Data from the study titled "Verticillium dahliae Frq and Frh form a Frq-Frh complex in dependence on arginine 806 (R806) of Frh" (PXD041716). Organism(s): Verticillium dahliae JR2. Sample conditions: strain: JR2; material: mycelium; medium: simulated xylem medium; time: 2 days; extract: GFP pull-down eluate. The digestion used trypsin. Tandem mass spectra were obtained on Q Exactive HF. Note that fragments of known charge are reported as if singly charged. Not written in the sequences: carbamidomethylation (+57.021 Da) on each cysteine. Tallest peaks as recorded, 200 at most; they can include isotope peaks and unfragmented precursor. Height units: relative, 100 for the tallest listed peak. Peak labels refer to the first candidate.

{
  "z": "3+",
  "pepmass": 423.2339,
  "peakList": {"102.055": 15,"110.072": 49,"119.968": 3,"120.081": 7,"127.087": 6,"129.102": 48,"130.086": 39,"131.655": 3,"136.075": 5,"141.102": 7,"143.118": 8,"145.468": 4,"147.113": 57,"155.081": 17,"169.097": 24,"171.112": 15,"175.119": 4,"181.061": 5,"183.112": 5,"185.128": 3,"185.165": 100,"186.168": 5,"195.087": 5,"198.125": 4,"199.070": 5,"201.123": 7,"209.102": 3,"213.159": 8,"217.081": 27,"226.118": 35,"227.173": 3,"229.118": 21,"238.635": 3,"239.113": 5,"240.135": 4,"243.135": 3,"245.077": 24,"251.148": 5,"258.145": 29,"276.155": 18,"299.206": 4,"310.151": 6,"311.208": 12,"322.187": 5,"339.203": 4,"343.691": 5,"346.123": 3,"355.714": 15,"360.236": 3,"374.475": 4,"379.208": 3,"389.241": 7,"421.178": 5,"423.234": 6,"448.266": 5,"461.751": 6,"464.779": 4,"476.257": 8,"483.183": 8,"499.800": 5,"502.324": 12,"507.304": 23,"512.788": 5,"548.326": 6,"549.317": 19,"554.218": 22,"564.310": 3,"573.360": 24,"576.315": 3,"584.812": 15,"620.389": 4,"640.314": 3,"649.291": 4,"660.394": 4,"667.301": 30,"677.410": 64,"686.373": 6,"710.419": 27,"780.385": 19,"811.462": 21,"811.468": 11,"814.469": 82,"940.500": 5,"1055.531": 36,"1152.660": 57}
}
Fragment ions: 147.113: y(1); 276.155: y(2); 389.241: y(3); 502.324: y(4); 573.360: y(5); 710.419: y(6); 355.714: y(6)^2; 811.468: y(7); 940.500: y(8); 1055.531: y(9); 584.812: y(10)^2; 213.159: b(2); 129.102: y(1)-18; 130.086: y(1)-17; 258.145: y(2)-18; 461.751: y(8)-18^2; 185.165: a(2); 423.234: parent^3; 310.151: int. THA; 322.187: int. HAL; 346.123: int. DET; 483.183: int. DETH; 102.055: immonium E; 110.072: immonium H; 186.168: a(2) 13C
Top hit: VLDETHALLEK, 99%
PTMs: none
Elemental formula: C56H94N14O19
Matched intensity: 44%
From protein: Pyruvate decarboxylase (BJF96_g10023, A0A2J8D0J1)
Position in protein: 235-245
Taxon: Verticillium dahliae
Neutral mass: 1266.680 Da
Residues the ladder does not order: none